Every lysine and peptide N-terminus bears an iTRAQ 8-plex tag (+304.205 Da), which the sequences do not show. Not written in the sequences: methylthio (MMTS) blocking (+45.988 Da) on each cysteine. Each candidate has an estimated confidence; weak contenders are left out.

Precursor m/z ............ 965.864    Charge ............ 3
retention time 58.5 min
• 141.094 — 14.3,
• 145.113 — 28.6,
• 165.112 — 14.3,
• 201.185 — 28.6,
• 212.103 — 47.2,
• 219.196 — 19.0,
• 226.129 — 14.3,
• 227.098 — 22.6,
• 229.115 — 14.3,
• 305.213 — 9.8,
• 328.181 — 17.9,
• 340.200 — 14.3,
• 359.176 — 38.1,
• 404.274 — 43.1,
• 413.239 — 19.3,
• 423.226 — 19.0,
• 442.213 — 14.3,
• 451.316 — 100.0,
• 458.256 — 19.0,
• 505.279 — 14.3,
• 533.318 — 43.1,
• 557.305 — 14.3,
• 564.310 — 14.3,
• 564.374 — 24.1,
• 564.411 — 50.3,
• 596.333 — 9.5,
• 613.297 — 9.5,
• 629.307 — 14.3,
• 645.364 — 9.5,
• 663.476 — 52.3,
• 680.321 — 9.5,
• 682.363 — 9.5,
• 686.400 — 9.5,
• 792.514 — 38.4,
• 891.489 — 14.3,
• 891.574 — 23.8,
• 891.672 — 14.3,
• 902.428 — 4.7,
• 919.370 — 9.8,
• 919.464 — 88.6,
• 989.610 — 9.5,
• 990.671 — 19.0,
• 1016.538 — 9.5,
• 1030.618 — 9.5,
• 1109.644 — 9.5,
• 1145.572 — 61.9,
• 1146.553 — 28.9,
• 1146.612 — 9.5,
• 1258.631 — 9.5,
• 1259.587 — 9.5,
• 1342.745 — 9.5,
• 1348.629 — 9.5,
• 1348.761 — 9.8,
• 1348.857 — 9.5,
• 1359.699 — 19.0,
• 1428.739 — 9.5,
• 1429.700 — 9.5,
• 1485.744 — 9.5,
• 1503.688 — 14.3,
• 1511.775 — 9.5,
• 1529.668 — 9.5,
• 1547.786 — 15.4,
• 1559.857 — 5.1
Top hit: VEEQEPELTSTPNFVVEVIK 0.99
Chemical formula: C116[13C]14H211N29[15N]2O42
Bond coverage: 13 of 19
Species: Homo sapiens
Assignments: 451.32 is y1 +K | 564.41 is y2 +I | 663.48 is y3 +V | 792.51 is y4 +E | 891.57 is y5 +V | 404.27 is b1 +V | 533.32 is b2 +E | 919.46 is b5 +EQE | 1016.54 is b6 +P | 1145.57 is b7 +E | 1258.63 is b8 +L | 1359.70 is b9 +T | 1547.79 is b11 +ST | 902.43 is b5-17 | 1428.74 is b10-18 | 1429.70 is b10-17 | 212.10 is internal-PN | 557.31 is internal-PNFVV | 305.21 is cleaved tag

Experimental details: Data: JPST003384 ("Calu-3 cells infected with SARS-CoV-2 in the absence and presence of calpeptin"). This sample is of Homo sapiens origin. Experimental condition: strain: Calu-3; material: cells. Digested with trypsin. Analysis was carried out on TripleTOF 5600.